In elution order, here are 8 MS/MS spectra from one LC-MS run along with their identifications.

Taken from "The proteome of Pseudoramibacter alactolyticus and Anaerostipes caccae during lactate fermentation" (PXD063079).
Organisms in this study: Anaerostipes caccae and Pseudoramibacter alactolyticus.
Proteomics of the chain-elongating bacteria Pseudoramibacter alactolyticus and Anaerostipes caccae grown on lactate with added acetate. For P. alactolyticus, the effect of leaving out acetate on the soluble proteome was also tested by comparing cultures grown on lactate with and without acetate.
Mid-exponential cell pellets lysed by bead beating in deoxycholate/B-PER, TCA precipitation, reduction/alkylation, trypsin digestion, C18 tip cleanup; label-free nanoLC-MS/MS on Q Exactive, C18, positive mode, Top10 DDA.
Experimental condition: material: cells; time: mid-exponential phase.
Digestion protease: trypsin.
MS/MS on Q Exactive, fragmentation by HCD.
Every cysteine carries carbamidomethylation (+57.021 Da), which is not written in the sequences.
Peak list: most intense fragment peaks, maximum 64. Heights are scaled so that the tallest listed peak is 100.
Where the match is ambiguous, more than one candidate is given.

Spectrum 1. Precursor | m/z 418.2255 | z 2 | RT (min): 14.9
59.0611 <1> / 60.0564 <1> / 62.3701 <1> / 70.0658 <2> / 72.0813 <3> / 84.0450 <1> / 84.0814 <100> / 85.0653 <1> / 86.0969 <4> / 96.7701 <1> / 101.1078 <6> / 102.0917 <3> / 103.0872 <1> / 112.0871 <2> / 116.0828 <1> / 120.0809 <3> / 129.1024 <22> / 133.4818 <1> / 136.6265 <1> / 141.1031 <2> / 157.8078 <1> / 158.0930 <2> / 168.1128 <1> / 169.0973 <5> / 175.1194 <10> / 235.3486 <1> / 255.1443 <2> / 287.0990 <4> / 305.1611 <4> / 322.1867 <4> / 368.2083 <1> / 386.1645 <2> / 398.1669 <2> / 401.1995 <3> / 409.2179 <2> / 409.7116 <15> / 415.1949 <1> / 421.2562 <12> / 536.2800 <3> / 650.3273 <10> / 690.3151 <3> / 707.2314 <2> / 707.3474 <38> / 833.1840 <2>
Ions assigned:
mz,ion
175.1194,y1
322.1867,y2
421.2562,y3
536.2800,y4
650.3273,y5
707.3474,y6
415.1949,b4
158.0930,y1-NH3
305.1611,y2-NH3
690.3151,y6-NH3
168.1128,b2-H2O
169.0973,b2-NH3
398.1669,b4-NH3
101.1078,a1
409.2179,precursor-H2O^2
409.7116,precursor-NH3^2
287.0990,int. GND
386.1645,int. GNDV
72.0813,immonium V
84.0814,immonium K-NH3
112.0871,immonium R-NH3
120.0809,immonium F
Likeliest peptide: KGNDVFR (99%)
Cleavages seen: 6 of 6 | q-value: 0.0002 | Protein: short-chain-enoyl-CoA hydratase (crt, B0M9N3)

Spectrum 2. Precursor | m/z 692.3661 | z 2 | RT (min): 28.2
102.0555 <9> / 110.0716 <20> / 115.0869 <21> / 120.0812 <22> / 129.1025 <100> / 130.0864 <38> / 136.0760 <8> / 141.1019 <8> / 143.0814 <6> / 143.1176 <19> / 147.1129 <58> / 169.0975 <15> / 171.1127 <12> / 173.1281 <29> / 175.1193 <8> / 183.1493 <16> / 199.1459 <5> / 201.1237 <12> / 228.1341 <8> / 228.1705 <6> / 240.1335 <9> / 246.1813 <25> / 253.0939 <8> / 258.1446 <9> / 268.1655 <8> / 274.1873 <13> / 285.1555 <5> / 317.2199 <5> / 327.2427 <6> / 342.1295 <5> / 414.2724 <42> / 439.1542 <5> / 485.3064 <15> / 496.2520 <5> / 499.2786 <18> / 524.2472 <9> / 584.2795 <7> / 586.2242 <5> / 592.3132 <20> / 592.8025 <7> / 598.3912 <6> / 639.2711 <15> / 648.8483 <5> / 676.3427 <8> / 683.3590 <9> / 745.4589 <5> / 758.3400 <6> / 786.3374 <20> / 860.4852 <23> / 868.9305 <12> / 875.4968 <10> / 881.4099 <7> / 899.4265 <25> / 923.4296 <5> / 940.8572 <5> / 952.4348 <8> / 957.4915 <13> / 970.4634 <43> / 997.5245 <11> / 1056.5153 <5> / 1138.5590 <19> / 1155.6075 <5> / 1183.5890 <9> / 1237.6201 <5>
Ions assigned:
mz,ion
147.1129,y1
246.1813,y2
317.2199,y3
414.2724,y4
485.3064,y5
598.3912,y6
745.4589,y7
860.4852,y8
499.2786,y9^2
592.3132,y11^2
648.8483,y12^2
201.1237,b2
258.1446,b3
524.2472,b5
639.2711,b6
786.3374,b7
899.4265,b8
970.4634,b9
1138.5590,b11
1237.6201,b12
129.1025,y1-H2O
130.0864,y1-NH3
228.1705,y2-H2O
240.1335,b3-H2O
881.4099,b8-H2O
173.1281,a2
496.2520,a5
683.3590,precursor-H2O^2
141.1019,int. AP-CO
143.1176,int. LG-CO
169.0975,int. AP
171.1127,int. LG
253.0939,int. HD
268.1655,int. PAV
439.1542,int. GEHD
102.0555,immonium E
110.0716,immonium H
120.0812,immonium F
Likeliest peptide: SLGEHDFIAPAVK (99%)
Cleavages seen: 12 of 12 | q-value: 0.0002 | Protein: ABC transporter, substrate-binding protein, family 3 (ANACAC_02902, B0MHE0)

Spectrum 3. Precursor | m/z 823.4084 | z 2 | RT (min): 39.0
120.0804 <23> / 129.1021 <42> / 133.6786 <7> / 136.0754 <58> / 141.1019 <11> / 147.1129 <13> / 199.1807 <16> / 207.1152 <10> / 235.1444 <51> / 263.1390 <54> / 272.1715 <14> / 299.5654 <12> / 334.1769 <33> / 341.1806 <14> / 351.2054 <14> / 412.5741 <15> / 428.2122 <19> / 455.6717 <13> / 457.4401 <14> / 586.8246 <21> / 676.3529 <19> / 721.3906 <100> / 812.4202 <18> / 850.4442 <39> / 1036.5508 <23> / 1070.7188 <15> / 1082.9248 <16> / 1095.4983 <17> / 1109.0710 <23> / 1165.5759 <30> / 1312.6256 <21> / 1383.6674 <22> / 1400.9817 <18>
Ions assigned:
mz,ion
147.1129,y1
721.3906,y6
1165.5759,y10
1383.6674,y12
263.1390,b2
334.1769,b3
129.1021,y1-H2O
235.1444,a2
120.0804,immonium F
136.0754,immonium Y
Likeliest peptide: VYAFESIDPDFSKK (90%)
Cleavages seen: 5 of 13 | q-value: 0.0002 | Protein: 3-isopropylmalate dehydratase small subunit (leuD, B0MIT7)

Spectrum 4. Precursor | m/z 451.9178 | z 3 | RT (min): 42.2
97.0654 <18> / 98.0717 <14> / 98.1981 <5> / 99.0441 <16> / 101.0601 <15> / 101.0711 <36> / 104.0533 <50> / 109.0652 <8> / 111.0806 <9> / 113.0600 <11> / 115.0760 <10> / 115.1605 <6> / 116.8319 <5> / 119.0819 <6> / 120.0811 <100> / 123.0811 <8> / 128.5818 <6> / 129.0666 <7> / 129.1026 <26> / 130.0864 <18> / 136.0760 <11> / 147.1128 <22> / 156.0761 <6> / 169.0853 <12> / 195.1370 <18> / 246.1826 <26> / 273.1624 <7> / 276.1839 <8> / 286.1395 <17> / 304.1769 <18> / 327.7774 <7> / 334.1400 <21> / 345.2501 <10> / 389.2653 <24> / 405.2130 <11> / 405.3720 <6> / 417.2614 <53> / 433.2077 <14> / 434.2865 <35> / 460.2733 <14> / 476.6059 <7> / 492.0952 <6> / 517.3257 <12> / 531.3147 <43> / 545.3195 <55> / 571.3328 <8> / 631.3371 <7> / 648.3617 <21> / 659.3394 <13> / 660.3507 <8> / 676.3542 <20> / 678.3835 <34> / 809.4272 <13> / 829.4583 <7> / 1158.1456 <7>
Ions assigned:
mz,ion
147.1128,y1
246.1826,y2
345.2501,y3
460.2733,y4
531.3147,y5
678.3835,y6
809.4272,y7
405.2130,y7^2
304.1769,b2
417.2614,b3
545.3195,b4
273.1624,b4^2
676.3542,b5
129.1026,y1-H2O
130.0864,y1-NH3
659.3394,b5-NH3
276.1839,a2
389.2653,a3
517.3257,a4
648.3617,a5
286.1395,int. ADV
334.1400,int. FAD
433.2077,int. FADV
101.0711,immonium Q
104.0533,immonium M
120.0811,immonium F
Likeliest peptide: RFIQMFADVVK (99%)
Cleavages seen: 9 of 10 | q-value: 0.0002 | Protein: Pyruvate, phosphate dikinase (ppdK, B0MAG9)

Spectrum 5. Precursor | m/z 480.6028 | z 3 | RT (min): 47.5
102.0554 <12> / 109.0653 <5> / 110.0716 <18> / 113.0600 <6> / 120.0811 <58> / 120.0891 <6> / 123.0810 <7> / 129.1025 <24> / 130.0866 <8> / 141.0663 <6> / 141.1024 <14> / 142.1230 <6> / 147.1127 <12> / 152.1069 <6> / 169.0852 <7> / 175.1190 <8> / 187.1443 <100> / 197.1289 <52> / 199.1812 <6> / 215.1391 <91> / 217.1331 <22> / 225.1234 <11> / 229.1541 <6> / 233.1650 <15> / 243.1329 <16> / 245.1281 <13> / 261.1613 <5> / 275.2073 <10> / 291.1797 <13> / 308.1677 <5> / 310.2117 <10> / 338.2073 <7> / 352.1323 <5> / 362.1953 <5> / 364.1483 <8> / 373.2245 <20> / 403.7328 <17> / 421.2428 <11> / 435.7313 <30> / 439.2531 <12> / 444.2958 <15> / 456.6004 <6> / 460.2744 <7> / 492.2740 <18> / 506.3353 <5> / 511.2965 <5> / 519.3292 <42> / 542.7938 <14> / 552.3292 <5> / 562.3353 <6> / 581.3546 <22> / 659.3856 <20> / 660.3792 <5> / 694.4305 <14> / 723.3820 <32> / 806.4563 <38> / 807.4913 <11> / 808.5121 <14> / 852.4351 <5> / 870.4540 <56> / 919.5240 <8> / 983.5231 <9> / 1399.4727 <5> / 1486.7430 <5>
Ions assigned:
mz,ion
147.1127,y1
275.2073,y2
519.3292,y4
723.3820,y6
362.1953,y6^2
870.4540,y7
435.7313,y7^2
983.5231,y8
492.2740,y8^2
542.7938,y9^2
243.1329,b2
129.1025,y1-H2O
130.0866,y1-NH3
659.3856,y6-CH4SO
806.4563,y7-CH4SO
403.7328,y7-CH4SO^2
460.2744,y8-CH4SO^2
225.1234,b2-H2O
338.2073,b3-H2O
439.2531,b4-H2O
552.3292,b5-H2O
102.0554,a1
215.1391,a2
217.1331,int. PF-CO
233.1650,int. LF-CO
245.1281,int. PF
261.1613,int. LF
352.1323,int. FGM[Oxidation]
373.2245,int. PFK
120.0811,immonium F
Likeliest peptide: ELLTLFGM[Oxidation]PFKK (99%)
Cleavages seen: 8 of 11 | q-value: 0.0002 | Protein: Large ribosomal subunit protein uL5 (rplE, B0MGU9)

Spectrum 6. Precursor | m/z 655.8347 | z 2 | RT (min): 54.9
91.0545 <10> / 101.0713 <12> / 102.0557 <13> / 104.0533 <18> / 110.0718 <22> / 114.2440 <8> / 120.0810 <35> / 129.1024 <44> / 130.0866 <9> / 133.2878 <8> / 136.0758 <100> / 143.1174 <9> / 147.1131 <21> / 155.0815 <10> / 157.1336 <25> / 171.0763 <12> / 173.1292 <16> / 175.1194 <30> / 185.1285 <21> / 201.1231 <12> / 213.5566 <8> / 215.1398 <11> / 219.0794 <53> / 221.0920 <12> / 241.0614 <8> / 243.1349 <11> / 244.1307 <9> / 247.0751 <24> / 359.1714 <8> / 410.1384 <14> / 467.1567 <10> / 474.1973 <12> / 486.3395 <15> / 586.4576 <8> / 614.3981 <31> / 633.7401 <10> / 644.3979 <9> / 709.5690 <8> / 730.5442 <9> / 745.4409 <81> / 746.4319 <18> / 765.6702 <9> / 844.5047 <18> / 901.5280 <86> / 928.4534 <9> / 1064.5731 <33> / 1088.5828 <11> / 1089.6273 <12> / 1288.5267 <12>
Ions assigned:
mz,ion
175.1194,y1
486.3395,y4
614.3981,y5
745.4409,y6
844.5047,y7
901.5280,y8
247.0751,b2
410.1384,b3
467.1567,b4
219.0794,a2
221.0920,int. YG
359.1714,int. VMQ
101.0713,immonium Q
104.0533,immonium M
136.0758,immonium Y
Likeliest peptide: DMYGVMQVVLR (99%)
Cleavages seen: 7 of 10 | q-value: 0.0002 | Protein: Aspartate--tRNA(Asp/Asn) ligase (aspS, B0MED8)

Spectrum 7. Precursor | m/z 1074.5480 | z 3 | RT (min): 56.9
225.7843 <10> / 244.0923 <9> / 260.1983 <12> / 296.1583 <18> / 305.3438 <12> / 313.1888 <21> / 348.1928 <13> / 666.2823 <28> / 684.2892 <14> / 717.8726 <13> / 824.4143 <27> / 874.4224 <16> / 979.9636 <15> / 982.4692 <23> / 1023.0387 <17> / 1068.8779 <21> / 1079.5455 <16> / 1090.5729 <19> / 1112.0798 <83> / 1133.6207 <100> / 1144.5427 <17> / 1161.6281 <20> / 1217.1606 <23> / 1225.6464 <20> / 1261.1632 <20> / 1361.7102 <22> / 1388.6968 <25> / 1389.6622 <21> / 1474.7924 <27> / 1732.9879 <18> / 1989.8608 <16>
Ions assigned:
mz,ion
260.1983,y2
824.4143,y7
1133.6207,y10
1361.7102,y12
1474.7924,y13
1112.0798,y20^2
1161.6281,y21^2
1225.6464,y22^2
1261.1632,y23^2
313.1888,b3
874.4224,b17^2
1217.1606,y22-NH3^2
1388.6968,y26-H2O^2
296.1583,b3-NH3
684.2892,b7-NH3
979.9636,b19-NH3^2
1068.8779,precursor-NH3^3
244.0923,int. QD
Likeliest peptide: QAIDGDTAQVGPQISEHLDIPVISYAQDIK (90%)
Cleavages seen: 10 of 29 | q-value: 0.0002 | Protein: Electron transfer flavoprotein small subunit (ANACAC_00252, B0M9N0)

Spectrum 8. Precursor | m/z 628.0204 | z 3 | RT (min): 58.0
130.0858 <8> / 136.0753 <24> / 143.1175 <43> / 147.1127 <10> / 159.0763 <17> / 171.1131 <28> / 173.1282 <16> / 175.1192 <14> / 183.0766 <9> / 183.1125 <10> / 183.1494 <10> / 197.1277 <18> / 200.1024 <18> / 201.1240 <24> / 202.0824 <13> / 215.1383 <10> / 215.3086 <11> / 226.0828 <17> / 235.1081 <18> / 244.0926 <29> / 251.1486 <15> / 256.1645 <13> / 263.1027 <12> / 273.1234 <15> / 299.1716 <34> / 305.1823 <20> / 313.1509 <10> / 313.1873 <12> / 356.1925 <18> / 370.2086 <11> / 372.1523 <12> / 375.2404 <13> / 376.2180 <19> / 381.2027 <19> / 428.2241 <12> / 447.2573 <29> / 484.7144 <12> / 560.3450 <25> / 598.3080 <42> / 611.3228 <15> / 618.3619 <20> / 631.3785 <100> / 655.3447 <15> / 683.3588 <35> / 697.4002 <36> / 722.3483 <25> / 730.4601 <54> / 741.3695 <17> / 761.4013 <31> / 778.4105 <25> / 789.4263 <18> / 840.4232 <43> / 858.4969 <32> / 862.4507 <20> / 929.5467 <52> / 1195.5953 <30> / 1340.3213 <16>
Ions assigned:
mz,ion
147.1127,y1
305.1823,y3
376.2180,y4
447.2573,y5
560.3450,y6
631.3785,y7
730.4601,y8
858.4969,y9
929.5467,y10
171.1131,b2
299.1716,b3
356.1925,b4
840.4232,b8
130.0858,y1-NH3
143.1175,a2
159.0763,int. AS
200.1024,int. AQ
226.0828,int. NE-H2O
244.0926,int. NE
256.1645,int. AIA
313.1873,int. IAQ
370.2086,int. AQVA
372.1523,int. QNE
Likeliest peptide: AVQGIQNEIAQVAIAAASK (99%)
Cleavages seen: 13 of 18 | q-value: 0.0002 | Protein: ATP synthase subunit b (atpF, B0MJ81)